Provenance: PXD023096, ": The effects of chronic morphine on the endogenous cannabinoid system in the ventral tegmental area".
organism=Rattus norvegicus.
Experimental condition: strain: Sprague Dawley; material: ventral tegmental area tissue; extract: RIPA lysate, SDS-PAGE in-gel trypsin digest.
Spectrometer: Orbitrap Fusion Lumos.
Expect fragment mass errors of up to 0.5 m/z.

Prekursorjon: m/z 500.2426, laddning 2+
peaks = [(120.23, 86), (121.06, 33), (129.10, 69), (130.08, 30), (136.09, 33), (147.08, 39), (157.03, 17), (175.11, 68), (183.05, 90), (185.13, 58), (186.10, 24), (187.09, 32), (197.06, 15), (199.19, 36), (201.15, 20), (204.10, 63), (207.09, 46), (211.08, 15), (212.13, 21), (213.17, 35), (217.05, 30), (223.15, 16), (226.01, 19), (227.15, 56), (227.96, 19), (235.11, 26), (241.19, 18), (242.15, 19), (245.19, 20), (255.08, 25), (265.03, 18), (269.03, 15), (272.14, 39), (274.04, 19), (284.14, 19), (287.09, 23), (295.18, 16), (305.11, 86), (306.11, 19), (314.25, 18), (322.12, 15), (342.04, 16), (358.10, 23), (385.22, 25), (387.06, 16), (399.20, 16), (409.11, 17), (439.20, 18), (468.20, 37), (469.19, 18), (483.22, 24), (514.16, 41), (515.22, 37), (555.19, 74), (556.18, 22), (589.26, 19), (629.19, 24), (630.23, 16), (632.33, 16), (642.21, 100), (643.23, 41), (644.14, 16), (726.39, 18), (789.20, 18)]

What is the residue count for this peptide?
The peptide has 9 residues.

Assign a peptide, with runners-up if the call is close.
[Ammonia-loss]-QVFSSYTGK (firm, 99%)

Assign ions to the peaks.
y6+ (642.21); a2+ (183.05); Imm-F (120.23); y3+ (305.11); y5+ (555.19); y1-H2O+ (129.10); y2+ (204.10); y6+ isotope (643.23); b5-H2O+ (514.16); y1+ (147.08); y4+ (468.20); Imm-Y (136.09); b3+ (358.10); y3-H2O+ (287.09); y5+ isotope (556.18); y7+ (789.20); b2+ (211.08)

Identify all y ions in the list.
y1, y2, y3, y4, y5, y6 and y7.

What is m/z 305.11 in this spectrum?
The peak at m/z 305.11 is assigned to y3+, which represents the last 3 residues (TGK), charge 1+.